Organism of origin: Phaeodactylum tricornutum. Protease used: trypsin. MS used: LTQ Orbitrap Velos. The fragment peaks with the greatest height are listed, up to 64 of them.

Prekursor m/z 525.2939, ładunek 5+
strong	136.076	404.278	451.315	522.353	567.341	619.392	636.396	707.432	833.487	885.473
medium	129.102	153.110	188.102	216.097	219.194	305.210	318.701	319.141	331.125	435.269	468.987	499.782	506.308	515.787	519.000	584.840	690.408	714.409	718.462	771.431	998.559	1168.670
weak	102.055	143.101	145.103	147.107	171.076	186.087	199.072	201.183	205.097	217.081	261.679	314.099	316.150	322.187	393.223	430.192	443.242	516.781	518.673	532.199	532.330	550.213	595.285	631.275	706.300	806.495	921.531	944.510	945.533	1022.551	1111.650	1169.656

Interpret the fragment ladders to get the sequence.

Precursor m/z 525.2939 at 5+ works out to 2621.433 Da neutral mass.

y ladder (C-terminus first), start = water + proton (19.018):
y1 451.315: +432.297 = K(+304.21)
y2 522.353: +71.038 = A
y3 636.396: +114.043 = N
y4 707.432: +71.036 = A
y5 806.495: +99.063 = V
y6 921.531: +115.036 = D
y8 1169.656: +248.125 = a mass that would fit F + T
Last y -> MH+ (whole peptide): 1452.78 = a gap that this step does not resolve

b series, reading in from the N-terminus, initial value a proton (1.007):
b1 404.278: +403.271 = V with the terminal +304.21
b2 567.341: +163.063 = Y
b3 714.409: +147.068 = F
b4 771.431: +57.022 = G
b5 885.473: +114.042 = N
b6 998.559: +113.086 = L/I
b7 1111.650: +113.091 = L/I
b8 1168.670: +57.020 = G

Joining the ladders at b 1168.670 and y 1169.656: 285.12 = a gap that this step does not resolve

Putting the steps together: [+304.2054]-VYFGNLLG[285.12 Da][248.125 Da]DVANAK[+304.2054]. This is not a full sequence. L = Leu or Ile.

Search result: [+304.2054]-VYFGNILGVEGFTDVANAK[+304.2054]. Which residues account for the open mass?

The gap of 285.12 is VEG, calculated 285.132.
The gap of 248.125 is FT, calculated 248.116.
The peptide's calculated mass is 2621.431 Da.

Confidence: 99%
Annotation:
102.055: imm. E
136.076: imm. Y
186.087: internal AN
199.072: internal TD-H2O
205.097: internal FG
217.081: internal TD
261.679: y2++
305.210: intact tag
316.150: internal TDV
318.701: y3++
319.141: internal FGN
404.278: b1
451.315: y1
522.353: y2
567.341: b2
636.396: y3
690.408: y4-NH3
707.432: y4
714.409: b3
771.431: b4
806.495: y5
885.473: b5
921.531: y6
998.559: b6
1111.650: b7
1168.670: b8
1169.656: y8